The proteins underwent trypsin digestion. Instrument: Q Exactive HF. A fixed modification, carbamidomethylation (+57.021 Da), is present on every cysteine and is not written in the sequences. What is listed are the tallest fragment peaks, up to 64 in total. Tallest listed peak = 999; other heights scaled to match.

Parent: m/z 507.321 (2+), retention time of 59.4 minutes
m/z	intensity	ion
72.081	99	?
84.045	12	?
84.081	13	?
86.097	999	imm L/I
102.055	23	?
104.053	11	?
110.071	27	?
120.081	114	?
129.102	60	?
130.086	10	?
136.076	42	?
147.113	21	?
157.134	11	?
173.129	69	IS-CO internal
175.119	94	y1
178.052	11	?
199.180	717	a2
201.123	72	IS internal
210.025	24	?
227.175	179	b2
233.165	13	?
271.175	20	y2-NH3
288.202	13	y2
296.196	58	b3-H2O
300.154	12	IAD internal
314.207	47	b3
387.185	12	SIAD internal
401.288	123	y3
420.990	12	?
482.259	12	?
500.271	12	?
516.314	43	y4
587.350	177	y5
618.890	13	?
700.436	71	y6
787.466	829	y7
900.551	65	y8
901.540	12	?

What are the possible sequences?
LISIADLIR (0.99)

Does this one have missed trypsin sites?
None present.

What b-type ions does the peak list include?
b2 and b3.

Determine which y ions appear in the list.
y1, y2, y3, y4, y5, y6, y7 and y8.

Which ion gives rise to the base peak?
m/z 86.097, ion imm L/I, the immonium ion of leucine or isoleucine.